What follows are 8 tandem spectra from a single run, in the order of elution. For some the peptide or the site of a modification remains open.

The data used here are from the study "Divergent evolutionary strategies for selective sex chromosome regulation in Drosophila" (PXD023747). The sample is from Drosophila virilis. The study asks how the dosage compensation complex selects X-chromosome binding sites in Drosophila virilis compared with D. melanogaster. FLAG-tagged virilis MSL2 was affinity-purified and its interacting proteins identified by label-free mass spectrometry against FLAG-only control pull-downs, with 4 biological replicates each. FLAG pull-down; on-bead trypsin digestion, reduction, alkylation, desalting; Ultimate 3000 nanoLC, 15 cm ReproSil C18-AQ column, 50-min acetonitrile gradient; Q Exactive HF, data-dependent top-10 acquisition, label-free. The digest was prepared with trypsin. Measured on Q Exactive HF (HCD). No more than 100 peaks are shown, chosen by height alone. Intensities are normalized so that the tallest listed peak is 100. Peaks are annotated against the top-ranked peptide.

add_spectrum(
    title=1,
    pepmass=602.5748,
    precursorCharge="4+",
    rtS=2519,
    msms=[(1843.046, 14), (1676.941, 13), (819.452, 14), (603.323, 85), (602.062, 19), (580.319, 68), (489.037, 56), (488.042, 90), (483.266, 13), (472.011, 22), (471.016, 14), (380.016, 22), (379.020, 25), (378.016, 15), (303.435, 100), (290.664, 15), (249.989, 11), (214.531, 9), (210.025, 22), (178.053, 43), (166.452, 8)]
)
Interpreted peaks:
mz,ion
290.664,y5++
483.266,y4+
580.319,y5+
819.452,b7+
Shortlist:
#1 QGVIQRHNTGSKPPSPAAPPPNR via the M+1 peak, 60%

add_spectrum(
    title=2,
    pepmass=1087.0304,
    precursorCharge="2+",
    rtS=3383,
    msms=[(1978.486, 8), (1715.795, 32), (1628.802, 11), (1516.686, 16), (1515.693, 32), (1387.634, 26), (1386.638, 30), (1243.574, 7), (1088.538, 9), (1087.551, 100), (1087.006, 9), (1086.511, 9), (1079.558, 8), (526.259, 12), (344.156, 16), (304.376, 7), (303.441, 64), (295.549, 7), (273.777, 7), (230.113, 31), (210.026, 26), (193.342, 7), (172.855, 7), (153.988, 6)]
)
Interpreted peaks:
mz,ion
230.113,b2+
344.156,b3+
526.259,b5-H2O+
1386.638,y11+
1387.634,y11+ 13C
1515.693,y12+
1516.686,y12+ 13C
1628.802,y13+
1715.795,y14+
Shortlist:
#1 TQNLSIEGSYLEC(cam)NYRPK via the M+1 peak, 90%
Mods: carbamidomethylation on C13 | Formula: C93H146N26O32S | Order not fixed by the main ion series: T1-Q2, G8-K18

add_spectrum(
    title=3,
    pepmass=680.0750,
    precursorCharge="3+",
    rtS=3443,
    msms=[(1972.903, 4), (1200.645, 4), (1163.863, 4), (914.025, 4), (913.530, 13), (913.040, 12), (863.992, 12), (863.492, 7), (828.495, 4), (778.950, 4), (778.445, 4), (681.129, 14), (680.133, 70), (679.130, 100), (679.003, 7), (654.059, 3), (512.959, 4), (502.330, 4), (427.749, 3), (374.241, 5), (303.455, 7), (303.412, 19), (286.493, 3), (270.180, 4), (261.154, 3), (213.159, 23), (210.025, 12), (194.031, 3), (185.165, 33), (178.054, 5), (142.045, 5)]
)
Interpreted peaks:
mz,ion
185.165,a2+
213.159,b2+
261.154,y3+
270.180,int. VAV
374.241,y4+
502.330,y5+
778.445,y14++
778.950,y14++ 13C
863.492,y16++
863.992,y16++ 13C
913.040,y17++
1200.645,y11+
Shortlist:
#1 VIVAVLNKENENIVKLGGK via the M+1 peak, 90%
Mods: none | Formula: C91H161N25O27 | Order not fixed by the main ion series: V1-I2, A4-V5, L6-K8, E9-V14, G17-K19

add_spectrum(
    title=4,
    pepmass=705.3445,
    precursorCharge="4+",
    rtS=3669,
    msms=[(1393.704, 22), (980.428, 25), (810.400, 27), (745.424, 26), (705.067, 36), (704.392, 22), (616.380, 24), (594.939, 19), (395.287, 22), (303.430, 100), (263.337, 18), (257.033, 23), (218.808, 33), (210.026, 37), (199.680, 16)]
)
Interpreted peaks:
mz,ion
616.380,y5+
745.424,y6+
810.400,y14++
1393.704,y12+
Shortlist:
#1 ATDKFAADYSKPESFDADLEEALKR via the M+1 peak, 60%

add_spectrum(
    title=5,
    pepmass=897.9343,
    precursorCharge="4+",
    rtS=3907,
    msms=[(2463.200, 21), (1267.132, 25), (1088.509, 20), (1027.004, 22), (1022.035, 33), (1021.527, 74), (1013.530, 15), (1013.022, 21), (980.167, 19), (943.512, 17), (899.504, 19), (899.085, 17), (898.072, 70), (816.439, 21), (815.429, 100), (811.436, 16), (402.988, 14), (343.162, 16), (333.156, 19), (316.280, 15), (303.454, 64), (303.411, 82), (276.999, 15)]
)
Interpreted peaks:
mz,ion
333.156,int. FNA
343.162,b3+
815.429,y7+
816.439,y7+ 13C
943.512,y8+
1013.022,y18-NH3++
1013.530,y18-NH3++ 13C
1021.527,y18++
1022.035,y18++ 13C
Shortlist:
#1 LNDSFFNAFNDNFNDNNLDTLKAKPNSEQIK via the M+1 peak, 55%

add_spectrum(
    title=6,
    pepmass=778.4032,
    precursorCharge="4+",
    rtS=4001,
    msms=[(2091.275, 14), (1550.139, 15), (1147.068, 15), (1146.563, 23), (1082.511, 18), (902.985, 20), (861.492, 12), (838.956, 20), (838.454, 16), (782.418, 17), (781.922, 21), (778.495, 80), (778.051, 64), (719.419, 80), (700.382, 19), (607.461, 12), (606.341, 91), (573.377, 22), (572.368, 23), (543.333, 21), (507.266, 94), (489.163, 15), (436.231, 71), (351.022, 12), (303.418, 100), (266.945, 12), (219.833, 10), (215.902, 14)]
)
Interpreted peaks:
mz,ion
436.231,y4+
507.266,y5+
543.333,b5-H2O+
606.341,y6+
700.382,b13++
719.419,y7+
781.922,b14++
782.418,b14++ 13C
838.454,b15++
838.956,b15++ 13C
902.985,b16++
1146.563,b20++
1147.068,b20++ 13C
Shortlist:
#1 KITAFVPRDGSLNYIEENDEVLVAGFGR via the M+1 peak, 85%
#2 KITAFVPRDGSLNYIEEN(deam)DEVLVAGFGR, 5%
The extra dalton could be deamidation or an isotope peak.
Mods: none | Formula: C139H217N37O44 | Order not fixed by the main ion series: K1-N13, E17-E20, G25-R28

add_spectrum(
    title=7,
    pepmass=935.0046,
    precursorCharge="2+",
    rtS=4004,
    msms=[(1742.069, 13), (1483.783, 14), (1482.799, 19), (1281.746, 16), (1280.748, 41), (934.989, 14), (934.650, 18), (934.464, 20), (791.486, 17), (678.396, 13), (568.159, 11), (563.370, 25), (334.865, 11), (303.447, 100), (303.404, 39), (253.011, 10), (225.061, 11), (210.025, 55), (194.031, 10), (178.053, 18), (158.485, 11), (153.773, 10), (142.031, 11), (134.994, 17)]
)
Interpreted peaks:
mz,ion
563.370,y4+
678.396,y5+
791.486,y6+
1280.748,y11+
1281.746,y11+ 13C
1482.799,y13+
Shortlist:
#1 VGASASDGSVFVLDLRKF via the M+1 peak, 90%
Mods: none | Formula: C84H134N22O26 | Order not fixed by the main ion series: V1-A5, S6-D7, G8-V12, L15-F18

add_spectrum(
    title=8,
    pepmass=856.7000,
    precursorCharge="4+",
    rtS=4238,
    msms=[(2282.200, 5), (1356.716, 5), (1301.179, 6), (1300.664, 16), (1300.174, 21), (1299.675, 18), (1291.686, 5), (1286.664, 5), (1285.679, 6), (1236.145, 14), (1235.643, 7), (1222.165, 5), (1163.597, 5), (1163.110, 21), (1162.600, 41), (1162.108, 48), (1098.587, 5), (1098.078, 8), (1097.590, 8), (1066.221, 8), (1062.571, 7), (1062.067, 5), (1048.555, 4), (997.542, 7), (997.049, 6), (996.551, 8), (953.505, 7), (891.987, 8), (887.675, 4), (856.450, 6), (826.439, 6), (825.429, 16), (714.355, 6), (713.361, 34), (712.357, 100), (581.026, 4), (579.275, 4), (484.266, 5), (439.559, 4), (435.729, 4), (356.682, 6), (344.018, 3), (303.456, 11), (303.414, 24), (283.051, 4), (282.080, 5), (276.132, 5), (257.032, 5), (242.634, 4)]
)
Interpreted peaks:
mz,ion
242.634,y4++
276.132,int. FQ
356.682,y6++
484.266,y4+
712.357,y6+
713.361,y6+ 13C
856.450,parent++++
953.505,y8+
996.551,b17++
997.049,b17++ 13C
997.542,b17++ 13C2
1062.067,b18++
1062.571,b18++ 13C
1097.590,b19++
1162.108,b20++
1162.600,b20++ 13C
1163.110,b20++ 13C2
1235.643,b21++
1236.145,b21++ 13C
1299.675,b22++
1300.174,b22++ 13C
1300.664,b22++ 13C2
Shortlist:
#1 NIPTRLFELSPELRDPLMAEFQIPMHATR via the M+1 peak, 90%
Mods: none | Formula: C153H244N42O43S2 | Order not fixed by the main ion series: N1-L17, P24-M25, H26-R29